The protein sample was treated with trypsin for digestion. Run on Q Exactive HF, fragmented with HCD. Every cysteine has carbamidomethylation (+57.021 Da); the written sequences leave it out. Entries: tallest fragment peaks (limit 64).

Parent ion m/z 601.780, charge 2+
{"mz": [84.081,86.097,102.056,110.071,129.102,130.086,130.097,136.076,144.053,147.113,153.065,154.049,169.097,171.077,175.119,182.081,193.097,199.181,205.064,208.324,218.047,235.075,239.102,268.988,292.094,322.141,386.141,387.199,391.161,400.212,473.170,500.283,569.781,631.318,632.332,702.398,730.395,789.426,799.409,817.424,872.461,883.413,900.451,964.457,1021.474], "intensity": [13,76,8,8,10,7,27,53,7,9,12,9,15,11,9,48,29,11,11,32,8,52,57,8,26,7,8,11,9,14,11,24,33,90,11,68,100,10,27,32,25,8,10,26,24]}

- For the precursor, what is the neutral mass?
  1201.545 Da, obtained as 2 × (m/z − 1.00728).

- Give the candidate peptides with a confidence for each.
  1. RTELMVSM(+15.99)GY - secure, 99%

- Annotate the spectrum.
  730.395 b6, 631.318 b5, 86.097 Imm-L/I, 702.398 a6, 239.102 y2, 136.076 Imm-Y, 235.075 int. SM(+15.99), 182.081 y1, 569.781 p-CH4SO²⁺, 817.424 b7, 799.409 b7-H2O, 964.457 b8, 292.094 int. SM(+15.99)G, 1021.474 b9, 500.283 b4, 400.212 b7-H2O²⁺, 387.199 b3, 205.064 int. M(+15.99)G, 473.170 y4, 789.426 a7, 391.161 int. VSM(+15.99)G, 386.141 y3, 102.056 Imm-E, 322.141 y3-CH4SO